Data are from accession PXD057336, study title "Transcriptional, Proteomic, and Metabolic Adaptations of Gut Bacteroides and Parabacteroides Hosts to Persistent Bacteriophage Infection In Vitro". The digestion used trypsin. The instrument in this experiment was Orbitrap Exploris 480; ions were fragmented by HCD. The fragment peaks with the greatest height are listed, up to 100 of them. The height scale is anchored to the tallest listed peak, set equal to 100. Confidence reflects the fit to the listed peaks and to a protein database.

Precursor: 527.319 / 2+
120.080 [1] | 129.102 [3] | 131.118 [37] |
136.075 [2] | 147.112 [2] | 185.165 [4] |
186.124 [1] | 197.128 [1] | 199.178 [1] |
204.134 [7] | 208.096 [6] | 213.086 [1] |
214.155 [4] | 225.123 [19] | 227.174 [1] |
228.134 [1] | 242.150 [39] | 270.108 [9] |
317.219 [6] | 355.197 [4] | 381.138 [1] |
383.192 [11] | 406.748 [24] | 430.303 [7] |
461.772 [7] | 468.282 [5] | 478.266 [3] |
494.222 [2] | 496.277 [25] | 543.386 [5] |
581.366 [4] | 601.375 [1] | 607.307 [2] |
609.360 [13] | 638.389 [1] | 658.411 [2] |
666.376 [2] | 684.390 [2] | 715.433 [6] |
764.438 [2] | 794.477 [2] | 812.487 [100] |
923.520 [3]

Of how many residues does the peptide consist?
Residue count: 10.

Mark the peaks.
y_8+ = 812.487; b_2+ = 242.150; int. PGDIL = 496.277; y_8++ = 406.748; b_2-NH3+ = 225.123; int. PGDILI = 609.360; int. PGDI = 383.192; int. PGD = 270.108; y_9-H2O++ = 461.772; y_4+ = 430.303; y_2+ = 204.134; y_3+ = 317.219; y_7+ = 715.433; y_5+ = 543.386; a_2+ = 214.155; y_1-H2O+ = 129.102; y_9-NH3+ = 923.520; y_1+ = 147.112; b_5-NH3+ = 494.222; y_6+ = 658.411; y_8-H2O+ = 794.477; b_6-NH3+ = 607.307; int. IL = 227.174; y_2-H2O+ = 186.124; int. IL-CO = 199.178

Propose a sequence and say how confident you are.
IQPGDILIGK, very strong

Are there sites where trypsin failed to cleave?
Count: 0.

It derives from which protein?
DNA-directed RNA polymerase subunit beta (rpoB, A0A4Q5HJ40, Bacteroides intestinalis), residues 844 to 853.

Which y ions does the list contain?
y1, y2, y3, y4, y5, y6, y7 and y8.